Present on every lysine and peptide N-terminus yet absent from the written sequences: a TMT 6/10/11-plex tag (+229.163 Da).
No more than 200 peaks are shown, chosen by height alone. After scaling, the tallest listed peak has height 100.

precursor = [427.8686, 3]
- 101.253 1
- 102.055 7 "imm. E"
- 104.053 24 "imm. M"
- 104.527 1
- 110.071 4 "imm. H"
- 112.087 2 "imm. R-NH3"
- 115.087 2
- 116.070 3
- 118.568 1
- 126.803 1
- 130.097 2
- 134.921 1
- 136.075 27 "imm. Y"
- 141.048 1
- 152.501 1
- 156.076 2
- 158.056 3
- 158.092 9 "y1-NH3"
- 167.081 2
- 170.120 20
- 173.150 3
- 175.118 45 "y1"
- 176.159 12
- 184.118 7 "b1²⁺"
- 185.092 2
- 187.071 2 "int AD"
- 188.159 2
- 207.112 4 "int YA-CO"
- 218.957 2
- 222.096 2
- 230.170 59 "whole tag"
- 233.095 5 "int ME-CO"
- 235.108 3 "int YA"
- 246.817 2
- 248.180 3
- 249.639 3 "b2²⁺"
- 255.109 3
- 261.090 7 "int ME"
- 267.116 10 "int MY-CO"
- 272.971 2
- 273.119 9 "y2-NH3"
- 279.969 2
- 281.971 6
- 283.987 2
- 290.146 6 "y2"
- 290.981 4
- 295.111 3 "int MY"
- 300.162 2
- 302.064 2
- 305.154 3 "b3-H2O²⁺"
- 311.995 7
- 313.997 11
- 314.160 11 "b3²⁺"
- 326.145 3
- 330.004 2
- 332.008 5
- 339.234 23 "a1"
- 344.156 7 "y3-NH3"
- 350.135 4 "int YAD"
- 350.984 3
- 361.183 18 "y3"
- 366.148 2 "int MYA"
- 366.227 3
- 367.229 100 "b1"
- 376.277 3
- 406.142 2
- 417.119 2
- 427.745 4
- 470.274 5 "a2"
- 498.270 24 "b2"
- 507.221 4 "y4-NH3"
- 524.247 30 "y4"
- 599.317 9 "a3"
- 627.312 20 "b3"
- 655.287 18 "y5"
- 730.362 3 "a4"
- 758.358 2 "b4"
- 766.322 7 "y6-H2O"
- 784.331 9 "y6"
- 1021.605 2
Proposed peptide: HMEMYADR, probability 99%
Calculated mass: 1280.5845 Da
Backbone bonds with an ion: 7 of 7

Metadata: Sample from Canis lupus familiaris. Recorded for this sample: strain: MDCK-II. Proteins were proteolysed with trypsin. Instrument for these spectra: Orbitrap Fusion Lumos.